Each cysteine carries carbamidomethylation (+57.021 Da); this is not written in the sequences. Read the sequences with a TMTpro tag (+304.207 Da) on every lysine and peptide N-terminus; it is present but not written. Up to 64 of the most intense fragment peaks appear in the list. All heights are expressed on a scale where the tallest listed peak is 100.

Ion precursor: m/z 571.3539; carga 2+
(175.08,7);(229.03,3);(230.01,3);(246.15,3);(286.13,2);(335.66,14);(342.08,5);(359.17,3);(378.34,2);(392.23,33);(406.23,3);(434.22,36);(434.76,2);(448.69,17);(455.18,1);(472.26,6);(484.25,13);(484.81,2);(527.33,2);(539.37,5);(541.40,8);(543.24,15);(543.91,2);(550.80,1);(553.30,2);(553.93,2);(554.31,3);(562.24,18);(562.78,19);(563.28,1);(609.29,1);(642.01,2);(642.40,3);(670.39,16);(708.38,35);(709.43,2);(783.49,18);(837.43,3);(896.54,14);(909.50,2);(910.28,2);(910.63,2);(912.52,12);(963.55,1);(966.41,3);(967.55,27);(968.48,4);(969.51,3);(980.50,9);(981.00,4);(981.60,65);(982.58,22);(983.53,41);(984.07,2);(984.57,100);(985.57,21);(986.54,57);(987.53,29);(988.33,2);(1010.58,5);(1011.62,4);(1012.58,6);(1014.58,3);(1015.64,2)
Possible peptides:
* EHVLLAR | 99%
Modifications: only the fixed ones
Formula: C45[13C]7H89N13[15N]2O13
Calculated monoisotopic mass: 1140.6940 Da
Precursor error: -0.6 ppm
Organism: Streptomyces formicae
Precursor neutral mass: 1140.693 Da
Stretches of unproven order: none
What each peak is:
(175.08,7) y1;(229.03,3) y2-NH3;(230.01,3) ?;(246.15,3) y2;(286.13,2) y5++;(335.66,14) ?;(342.08,5) ?;(359.17,3) y3;(378.34,2) ?;(392.23,33) b4++;(406.23,3) a1;(434.22,36) b1;(434.76,2) ?;(448.69,17) b5++;(455.18,1) ?;(472.26,6) y4;(484.25,13) b6++;(484.81,2) ?;(527.33,2) ?;(539.37,5) ?;(541.40,8) ?;(543.24,15) a2;(543.91,2) ?;(550.80,1) ?;(553.30,2) ?;(553.93,2) ?;(554.31,3) y5-NH3;(562.24,18) parent-H2O++;(562.78,19) ?;(563.28,1) ?;(609.29,1) ?;(642.01,2) ?;(642.40,3) a3;(670.39,16) b3;(708.38,35) y6;(709.43,2) y6 isotope;(783.49,18) b4;(837.43,3) ?;(896.54,14) b5;(909.50,2) ?;(910.28,2) ?;(910.63,2) ?;(912.52,12) ?;(963.55,1) ?;(966.41,3) ?;(967.55,27) b6;(968.48,4) b6 isotope;(969.51,3) ?;(980.50,9) ?;(981.00,4) ?;(981.60,65) ?;(982.58,22) ?;(983.53,41) ?;(984.07,2) ?;(984.57,100) ?;(985.57,21) ?;(986.54,57) ?;(987.53,29) ?;(988.33,2) ?;(1010.58,5) ?;(1011.62,4) ?;(1012.58,6) ?;(1014.58,3) ?;(1015.64,2) ?

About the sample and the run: Biological source: Streptomyces formicae. Experimental condition: material: whole-cell biomass; medium: SFM agar; time: 5 days growth. The digest was prepared with trypsin. How were the spectra acquired? On Orbitrap Eclipse, using CID. Fragment masses are of low resolution, good to about 0.5 m/z.